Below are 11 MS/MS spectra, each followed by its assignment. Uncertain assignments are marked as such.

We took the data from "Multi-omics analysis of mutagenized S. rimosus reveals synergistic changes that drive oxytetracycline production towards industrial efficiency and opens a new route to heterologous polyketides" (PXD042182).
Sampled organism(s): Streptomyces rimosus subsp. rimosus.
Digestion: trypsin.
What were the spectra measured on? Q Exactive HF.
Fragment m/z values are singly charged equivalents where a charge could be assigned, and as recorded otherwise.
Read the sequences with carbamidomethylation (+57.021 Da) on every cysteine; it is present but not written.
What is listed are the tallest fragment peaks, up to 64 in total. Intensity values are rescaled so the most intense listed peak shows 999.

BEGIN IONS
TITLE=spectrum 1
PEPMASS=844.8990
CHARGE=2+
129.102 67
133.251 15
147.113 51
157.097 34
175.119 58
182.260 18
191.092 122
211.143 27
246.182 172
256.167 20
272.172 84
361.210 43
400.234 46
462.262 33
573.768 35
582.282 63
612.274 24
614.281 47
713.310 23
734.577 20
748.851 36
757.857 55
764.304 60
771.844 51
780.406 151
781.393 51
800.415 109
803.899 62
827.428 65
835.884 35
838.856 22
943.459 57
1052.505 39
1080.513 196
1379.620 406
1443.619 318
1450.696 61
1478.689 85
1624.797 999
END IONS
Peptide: GVVTADRDEHM[Oxidation]TDVK, probability 99%
Mass error: -0.1 ppm; Species: Streptomyces rimosus; Order taken from the database: G1-V2, T4-D6, R7-E9
Fragment matches:
- 147.11: y1
- 246.18: y2
- 361.21: y3
- 462.26: y4
- 573.77: y9++
- 157.10: b2
- 256.17: b3
- 943.46: b9
- 1080.51: b10
- 614.28: b11++
- 1443.62: b13
- 771.84: b14++
- 757.86: y13-H2O++
- 1379.62: b13-CH4SO
- 713.31: b13-H2O++
- 1478.69: b14-CH4SO
- 129.10: a2
- 835.88: parent-H2O++

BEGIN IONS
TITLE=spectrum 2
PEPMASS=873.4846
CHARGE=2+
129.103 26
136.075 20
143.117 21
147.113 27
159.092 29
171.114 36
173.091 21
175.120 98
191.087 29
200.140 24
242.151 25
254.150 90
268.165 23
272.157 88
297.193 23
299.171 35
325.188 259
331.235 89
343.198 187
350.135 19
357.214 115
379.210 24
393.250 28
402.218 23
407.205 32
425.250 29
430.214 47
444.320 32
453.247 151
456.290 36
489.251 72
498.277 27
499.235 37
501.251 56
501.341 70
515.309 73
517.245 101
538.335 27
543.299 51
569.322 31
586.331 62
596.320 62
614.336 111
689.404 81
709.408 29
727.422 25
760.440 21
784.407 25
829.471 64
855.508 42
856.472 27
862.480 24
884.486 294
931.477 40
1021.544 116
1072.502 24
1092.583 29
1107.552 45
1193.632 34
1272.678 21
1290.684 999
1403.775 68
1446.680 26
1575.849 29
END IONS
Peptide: GITALPTAHPAAEIVER, probability 99%
Mass error: +4.3 ppm; Species: Streptomyces rimosus; Order taken from the database: G1-I2, T3-A4, P10-E16
Fragment matches:
- 175.12: y1
- 884.49: y8
- 1021.54: y9
- 1092.58: y10
- 1193.63: y11
- 1290.68: y12
- 1403.78: y13
- 1575.85: y15
- 171.11: b2
- 343.20: b4
- 862.48: b9
- 1272.68: y12-H2O
- 254.15: b3-H2O
- 325.19: b4-H2O
- 143.12: a2
- 173.09: int. TA
- 407.21: int. PTAH

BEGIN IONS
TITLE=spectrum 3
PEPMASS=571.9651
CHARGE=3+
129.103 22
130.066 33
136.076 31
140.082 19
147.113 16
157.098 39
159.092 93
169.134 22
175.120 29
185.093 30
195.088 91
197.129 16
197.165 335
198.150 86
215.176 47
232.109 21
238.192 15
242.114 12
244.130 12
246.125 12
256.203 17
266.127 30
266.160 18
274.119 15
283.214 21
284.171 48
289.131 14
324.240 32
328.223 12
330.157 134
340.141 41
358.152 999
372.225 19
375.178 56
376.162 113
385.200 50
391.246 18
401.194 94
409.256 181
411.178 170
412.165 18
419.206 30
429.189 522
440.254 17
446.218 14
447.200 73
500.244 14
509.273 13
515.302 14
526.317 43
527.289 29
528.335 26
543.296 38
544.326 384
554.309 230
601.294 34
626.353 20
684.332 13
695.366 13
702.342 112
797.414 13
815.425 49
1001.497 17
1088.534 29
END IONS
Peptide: SPGSVVVSWLTTTDHK, probability 90%
Mass error: +0.1 ppm; Species: Streptomyces rimosus; Order taken from the database: S1-P2, S4-V6, T13-D14
Fragment matches:
- 147.11: y1
- 284.17: y2
- 500.24: y4
- 601.29: y5
- 702.34: y6
- 815.43: y7
- 1001.50: y8
- 1088.53: y9
- 185.09: b2
- 242.11: b3
- 527.29: b6
- 626.35: b7
- 129.10: y1-H2O
- 266.16: y2-H2O
- 684.33: y6-H2O
- 797.41: y7-H2O
- 509.27: b6-H2O
- 695.37: b8-H2O
- 157.10: a2
- 159.09: imm W

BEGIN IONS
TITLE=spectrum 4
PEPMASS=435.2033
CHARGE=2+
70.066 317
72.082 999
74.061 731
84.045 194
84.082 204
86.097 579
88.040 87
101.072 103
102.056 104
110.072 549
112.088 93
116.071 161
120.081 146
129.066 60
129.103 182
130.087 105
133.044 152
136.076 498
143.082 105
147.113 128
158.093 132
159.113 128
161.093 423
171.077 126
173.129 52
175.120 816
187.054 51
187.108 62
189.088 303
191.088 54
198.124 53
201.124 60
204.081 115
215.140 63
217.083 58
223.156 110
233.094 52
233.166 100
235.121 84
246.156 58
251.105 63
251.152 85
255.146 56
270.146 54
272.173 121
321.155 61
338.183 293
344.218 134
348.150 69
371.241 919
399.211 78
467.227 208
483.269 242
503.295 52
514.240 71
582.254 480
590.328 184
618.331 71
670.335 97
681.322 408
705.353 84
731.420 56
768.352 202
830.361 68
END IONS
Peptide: TSVDEYR, probability 99%
Mass error: -0.7 ppm; Species: Streptomyces rimosus; Order taken from the database: none
Fragment matches:
- 175.12: y1
- 338.18: y2
- 467.23: y3
- 582.25: y4
- 681.32: y5
- 768.35: y6
- 189.09: b2
- 158.09: y1-NH3
- 321.16: y2-NH3
- 171.08: b2-H2O
- 270.15: b3-H2O
- 74.06: a1
- 161.09: a2
- 159.11: int. SV-CO
- 187.11: int. SV
- 72.08: imm V
- 84.05: imm E-H2O
- 88.04: imm D
- 102.06: imm E
- 112.09: imm R-NH3
- 136.08: imm Y

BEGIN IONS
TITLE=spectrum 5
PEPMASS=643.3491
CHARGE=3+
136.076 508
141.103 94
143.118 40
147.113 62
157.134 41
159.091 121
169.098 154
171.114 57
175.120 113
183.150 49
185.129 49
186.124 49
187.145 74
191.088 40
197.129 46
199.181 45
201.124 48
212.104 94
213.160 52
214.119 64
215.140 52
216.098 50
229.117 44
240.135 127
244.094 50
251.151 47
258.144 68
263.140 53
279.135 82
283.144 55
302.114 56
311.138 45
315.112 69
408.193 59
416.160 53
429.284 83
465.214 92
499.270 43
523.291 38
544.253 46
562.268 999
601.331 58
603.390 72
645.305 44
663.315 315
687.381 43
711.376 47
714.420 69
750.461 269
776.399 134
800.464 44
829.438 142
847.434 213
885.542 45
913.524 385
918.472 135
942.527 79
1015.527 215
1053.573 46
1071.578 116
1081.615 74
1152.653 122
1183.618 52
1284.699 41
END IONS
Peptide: KVIVYFYPAALTPGCTK, probability 99%
Mass error: -1.2 ppm; Species: Streptomyces rimosus; Order taken from the database: K1-Y5, C15-T16
Fragment matches:
- 147.11: y1
- 408.19: y3
- 465.21: y4
- 562.27: y5
- 663.32: y6
- 776.40: y7
- 847.43: y8
- 918.47: y9
- 1015.53: y10
- 603.39: b5
- 750.46: b6
- 913.52: b7
- 1081.62: b9
- 1152.65: b10
- 544.25: y5-H2O
- 645.31: y6-H2O
- 141.10: int. PA-CO
- 157.13: int. AL-CO
- 169.10: int. PA
- 185.13: int. AL
- 187.15: int. LT-CO
- 197.13: int. LT-H2O
- 213.16: int. VI
- 215.14: int. LT
- 240.14: int. PAA
- 263.14: int. VY
- 283.14: int. YF-CO
- 311.14: int. YF
- 315.11: int. PGC
- 416.16: int. TPGC
- 523.29: int. IVYF
- 136.08: imm Y

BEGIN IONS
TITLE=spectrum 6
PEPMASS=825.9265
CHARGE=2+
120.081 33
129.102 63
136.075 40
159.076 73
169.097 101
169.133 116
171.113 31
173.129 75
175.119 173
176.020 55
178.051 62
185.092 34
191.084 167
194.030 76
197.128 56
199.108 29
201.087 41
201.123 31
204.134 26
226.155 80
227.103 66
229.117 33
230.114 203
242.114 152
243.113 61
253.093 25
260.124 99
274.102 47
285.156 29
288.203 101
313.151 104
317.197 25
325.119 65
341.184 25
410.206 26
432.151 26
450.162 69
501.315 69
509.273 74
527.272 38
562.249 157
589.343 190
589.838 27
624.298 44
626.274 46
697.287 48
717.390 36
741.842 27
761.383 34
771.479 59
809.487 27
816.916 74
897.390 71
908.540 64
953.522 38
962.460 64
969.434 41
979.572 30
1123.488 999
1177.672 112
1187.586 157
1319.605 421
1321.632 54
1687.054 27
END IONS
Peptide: EATGDPTAHAEVLAIR, probability 90%
Mass error: +0.7 ppm; Species: Streptomyces rimosus; Order taken from the database: E1-A2, T3-D5, P6-T7, A10-A14
Fragment matches:
- 175.12: y1
- 288.20: y2
- 771.48: y7
- 908.54: y8
- 979.57: y9
- 1177.67: y11
- 589.34: y11++
- 201.09: b2
- 816.92: parent-H2O++

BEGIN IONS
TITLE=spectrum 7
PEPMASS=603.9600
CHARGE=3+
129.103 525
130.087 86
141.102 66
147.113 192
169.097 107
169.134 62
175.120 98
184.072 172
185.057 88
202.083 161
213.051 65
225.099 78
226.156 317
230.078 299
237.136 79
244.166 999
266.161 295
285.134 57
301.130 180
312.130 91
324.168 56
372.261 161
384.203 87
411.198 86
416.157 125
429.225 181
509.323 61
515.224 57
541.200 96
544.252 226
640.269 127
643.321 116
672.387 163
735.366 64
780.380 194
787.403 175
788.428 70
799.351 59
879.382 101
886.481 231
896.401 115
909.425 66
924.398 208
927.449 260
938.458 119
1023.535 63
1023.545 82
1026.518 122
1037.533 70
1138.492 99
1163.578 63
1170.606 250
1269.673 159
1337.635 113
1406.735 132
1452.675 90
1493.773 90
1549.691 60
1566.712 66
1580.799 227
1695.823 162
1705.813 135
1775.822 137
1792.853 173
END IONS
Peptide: NDSSHVFHVDYHKPK, probability 99%
Mass error: -0.7 ppm; Species: Streptomyces rimosus; Order taken from the database: V9-D10
Fragment matches:
- 147.11: y1
- 244.17: y2
- 372.26: y3
- 509.32: y4
- 672.39: y5
- 886.48: y7
- 1023.54: y8
- 1170.61: y9
- 1269.67: y10
- 1406.74: y11
- 1493.77: y12
- 1580.80: y13
- 1695.82: y14
- 230.08: b2
- 541.20: b5
- 640.27: b6
- 924.40: b8
- 1138.49: b10
- 1566.71: b13
- 129.10: y1-H2O
- 130.09: y1-NH3
- 226.16: y2-H2O
- 213.05: b2-NH3
- 1549.69: b13-NH3
- 202.08: a2
- 896.40: a8
- 225.10: int. SH
- 237.14: int. HV
- 266.16: int. HK
- 285.13: int. FH
- 301.13: int. YH
- 312.13: int. SSH
- 324.17: int. SHV
- 384.20: int. HVF
- 411.20: int. SSHV
- 416.16: int. DYH
- 429.23: int. YHK
- 515.22: int. HVDY
- 544.25: int. DYHK

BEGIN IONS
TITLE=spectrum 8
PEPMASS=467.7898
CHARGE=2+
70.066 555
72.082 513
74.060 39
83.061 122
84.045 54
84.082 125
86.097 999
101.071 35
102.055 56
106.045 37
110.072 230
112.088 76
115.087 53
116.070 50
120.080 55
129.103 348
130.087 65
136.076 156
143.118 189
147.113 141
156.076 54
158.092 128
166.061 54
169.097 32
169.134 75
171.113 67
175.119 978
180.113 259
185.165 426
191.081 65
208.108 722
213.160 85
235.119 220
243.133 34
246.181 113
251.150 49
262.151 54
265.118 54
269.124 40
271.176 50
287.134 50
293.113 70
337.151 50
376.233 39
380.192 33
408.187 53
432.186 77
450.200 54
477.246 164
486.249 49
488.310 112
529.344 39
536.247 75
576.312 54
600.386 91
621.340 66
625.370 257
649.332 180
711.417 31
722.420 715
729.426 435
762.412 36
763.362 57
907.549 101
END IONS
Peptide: VLPHIEVK, probability 95%
Mass error: +0.3 ppm; Species: Streptomyces rimosus; Order taken from the database: V1-L2, I5-E6
Fragment matches:
- 147.11: y1
- 246.18: y2
- 488.31: y4
- 625.37: y5
- 722.42: y6
- 213.16: b2
- 129.10: y1-H2O
- 130.09: y1-NH3
- 185.17: a2
- 235.12: int. PH
- 243.13: int. IE
- 251.15: int. HI
- 380.19: int. HIE
- 477.25: int. PHIE
- 576.31: int. PHIEV
- 70.07: imm P
- 72.08: imm V
- 84.05: imm E-H2O
- 84.08: imm K-NH3
- 86.10: imm L/I
- 102.06: imm E
- 110.07: imm H

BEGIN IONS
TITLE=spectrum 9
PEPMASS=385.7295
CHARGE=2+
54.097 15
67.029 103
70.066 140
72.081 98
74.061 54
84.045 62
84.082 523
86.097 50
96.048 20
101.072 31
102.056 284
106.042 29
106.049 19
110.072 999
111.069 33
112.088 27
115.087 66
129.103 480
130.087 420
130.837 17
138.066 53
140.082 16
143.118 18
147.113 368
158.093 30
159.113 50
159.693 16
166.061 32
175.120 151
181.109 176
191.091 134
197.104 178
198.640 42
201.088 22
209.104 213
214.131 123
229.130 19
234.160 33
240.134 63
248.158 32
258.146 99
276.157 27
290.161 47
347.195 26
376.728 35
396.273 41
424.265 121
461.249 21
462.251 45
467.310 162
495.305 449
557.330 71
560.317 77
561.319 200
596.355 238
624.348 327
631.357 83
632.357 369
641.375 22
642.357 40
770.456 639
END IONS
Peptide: GRPLAEK, probability 90%
Mass error: -0.2 ppm; Species: Streptomyces rimosus; Order taken from the database: G1-R2, P3-L4
Fragment matches:
- 147.11: y1
- 276.16: y2
- 347.20: y3
- 557.33: y5
- 214.13: b2
- 424.27: b4
- 495.31: b5
- 248.16: b5++
- 624.35: b6
- 129.10: y1-H2O
- 130.09: y1-NH3
- 258.15: y2-H2O
- 197.10: b2-NH3
- 396.27: a4
- 467.31: a5
- 596.36: a6
- 376.73: parent-H2O++
- 770.46: parent
- 70.07: imm P
- 84.05: imm E-H2O
- 84.08: imm K-NH3
- 86.10: imm L/I
- 102.06: imm E
- 112.09: imm R-NH3

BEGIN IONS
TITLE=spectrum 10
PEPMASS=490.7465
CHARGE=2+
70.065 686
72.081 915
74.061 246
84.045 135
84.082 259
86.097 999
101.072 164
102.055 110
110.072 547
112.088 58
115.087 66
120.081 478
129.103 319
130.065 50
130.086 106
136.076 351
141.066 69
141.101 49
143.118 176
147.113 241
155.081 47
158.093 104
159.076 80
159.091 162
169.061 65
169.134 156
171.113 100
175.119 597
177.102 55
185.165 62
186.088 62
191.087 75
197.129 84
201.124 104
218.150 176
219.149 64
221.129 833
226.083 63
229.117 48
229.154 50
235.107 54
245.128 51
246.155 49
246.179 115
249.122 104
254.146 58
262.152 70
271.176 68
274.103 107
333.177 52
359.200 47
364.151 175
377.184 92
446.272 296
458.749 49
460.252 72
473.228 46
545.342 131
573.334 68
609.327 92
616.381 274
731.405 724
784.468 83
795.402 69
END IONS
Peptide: M[Oxidation]EFVVPSR, probability 45% / ANWYAEVK, probability 15%
More than one peptide fits the precursor and some of the fragments.
Fragment matches (top candidate):
- 175.12: y1
- 262.15: y2
- 359.20: y3
- 158.09: y1-NH3
- 245.13: y2-NH3
- 221.13: y4-NH3++
- 458.75: parent-CH4SO++
- 70.07: imm P
- 72.08: imm V
- 84.05: imm E-H2O
- 102.06: imm E
- 112.09: imm R-NH3
- 120.08: imm F

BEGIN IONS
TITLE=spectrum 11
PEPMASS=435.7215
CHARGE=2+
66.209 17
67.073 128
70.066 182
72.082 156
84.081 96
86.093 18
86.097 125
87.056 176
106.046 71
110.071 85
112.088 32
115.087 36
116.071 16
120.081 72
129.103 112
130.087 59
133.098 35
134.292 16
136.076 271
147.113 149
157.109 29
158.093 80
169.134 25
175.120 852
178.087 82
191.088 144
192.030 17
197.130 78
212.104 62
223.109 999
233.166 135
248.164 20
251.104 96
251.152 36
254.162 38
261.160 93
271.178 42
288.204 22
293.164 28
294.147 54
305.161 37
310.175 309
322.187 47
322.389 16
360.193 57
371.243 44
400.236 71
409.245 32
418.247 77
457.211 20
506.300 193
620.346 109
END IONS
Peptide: SYNPVYK, probability 99%
Mass error: +0.1 ppm; Species: Streptomyces rimosus; Order taken from the database: S1-Y2
Fragment matches:
- 147.11: y1
- 310.18: y2
- 409.25: y3
- 506.30: y4
- 620.35: y5
- 251.10: b2
- 129.10: y1-H2O
- 130.09: y1-NH3
- 223.11: a2
- 169.13: int. PV-CO
- 197.13: int. PV
- 212.10: int. NP
- 360.19: int. PVY
- 70.07: imm P
- 72.08: imm V
- 84.08: imm K-NH3
- 87.06: imm N
- 136.08: imm Y